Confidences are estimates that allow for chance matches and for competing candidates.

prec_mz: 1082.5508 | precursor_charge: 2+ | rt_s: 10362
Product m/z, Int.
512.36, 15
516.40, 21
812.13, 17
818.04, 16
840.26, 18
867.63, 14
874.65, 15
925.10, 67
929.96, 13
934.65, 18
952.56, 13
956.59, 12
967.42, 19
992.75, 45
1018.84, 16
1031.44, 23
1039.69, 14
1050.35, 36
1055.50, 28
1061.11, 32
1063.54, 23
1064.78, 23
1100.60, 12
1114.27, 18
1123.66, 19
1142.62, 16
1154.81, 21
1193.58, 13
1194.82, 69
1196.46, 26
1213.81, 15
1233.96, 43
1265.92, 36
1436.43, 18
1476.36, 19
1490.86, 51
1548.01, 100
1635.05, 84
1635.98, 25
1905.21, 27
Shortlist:
* DTVTISGPQAAMSEFLQQLK - 0.99
Precursor error: -0.5 ppm
Intensity explained: 56%
Cleavages seen: 11 of 19
Order taken from the database: D1-V3, P8-Q9, S13-L16, L19-K20
Labelled peaks: 512.36 [b5-H2O] | 516.40 [y4] | 818.04 [y15++] | 874.65 [y16++] | 925.10 [y17++] | 952.56 [b10-H2O] | 992.75 [y8] | 1123.66 [y9] | 1154.81 [b12-H2O] | 1194.82 [y10] | 1265.92 [y11] | 1490.86 [y13] | 1548.01 [y14] | 1635.05 [y15] | 1635.98 [y15 isotope] | 1905.21 [b18]

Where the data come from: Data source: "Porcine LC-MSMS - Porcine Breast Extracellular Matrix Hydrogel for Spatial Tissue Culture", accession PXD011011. The sample comes from Sus scrofa domesticus. Experimental condition: material: decellularized breast fatty tissue extracellular matrix. Digested with trypsin. Acquisition instrument: LTQ Orbitrap Elite. Fragment masses are of low resolution, good to about 0.5 m/z.